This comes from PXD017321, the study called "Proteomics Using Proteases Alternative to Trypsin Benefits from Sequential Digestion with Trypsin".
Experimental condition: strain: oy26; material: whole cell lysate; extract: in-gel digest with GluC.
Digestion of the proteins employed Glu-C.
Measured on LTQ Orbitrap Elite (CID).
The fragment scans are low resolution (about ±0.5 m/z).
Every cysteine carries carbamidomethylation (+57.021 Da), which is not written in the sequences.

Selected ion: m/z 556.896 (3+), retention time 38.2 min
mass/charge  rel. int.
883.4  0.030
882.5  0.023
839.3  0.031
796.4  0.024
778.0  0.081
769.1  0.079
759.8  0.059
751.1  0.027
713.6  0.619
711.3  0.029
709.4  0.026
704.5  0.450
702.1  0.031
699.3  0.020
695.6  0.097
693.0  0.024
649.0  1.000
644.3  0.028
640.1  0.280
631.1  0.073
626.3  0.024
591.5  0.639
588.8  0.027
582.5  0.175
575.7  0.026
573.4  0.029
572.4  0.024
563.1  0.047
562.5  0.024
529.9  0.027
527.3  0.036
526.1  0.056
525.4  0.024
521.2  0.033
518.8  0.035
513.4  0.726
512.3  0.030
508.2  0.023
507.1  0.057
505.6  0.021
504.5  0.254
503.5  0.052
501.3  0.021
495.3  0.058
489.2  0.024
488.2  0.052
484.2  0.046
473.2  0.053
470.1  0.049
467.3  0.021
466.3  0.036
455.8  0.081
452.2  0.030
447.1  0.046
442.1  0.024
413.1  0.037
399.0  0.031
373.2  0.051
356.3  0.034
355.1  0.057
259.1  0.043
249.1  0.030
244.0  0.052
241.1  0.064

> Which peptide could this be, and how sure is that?
GGEEDGVDNSHVSHTE (almost certain, 99%)

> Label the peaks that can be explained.
249.1 -> y_2, 473.2 -> y_4, 572.4 -> y_5, 709.4 -> y_6, 796.4 -> y_7, 455.8 -> y_8^2, 513.4 -> y_9^2, 591.5 -> y_11^2, 649.0 -> y_12^2, 713.6 -> y_13^2, 778.0 -> y_14^2, 244.0 -> b_3, 373.2 -> b_4, 488.2 -> b_5, 644.3 -> b_7, 504.5 -> y_9-H2O^2, 582.5 -> y_11-H2O^2, 704.5 -> y_13-H2O^2, 640.1 -> y_12-H2O^2 or y_12-NH3^2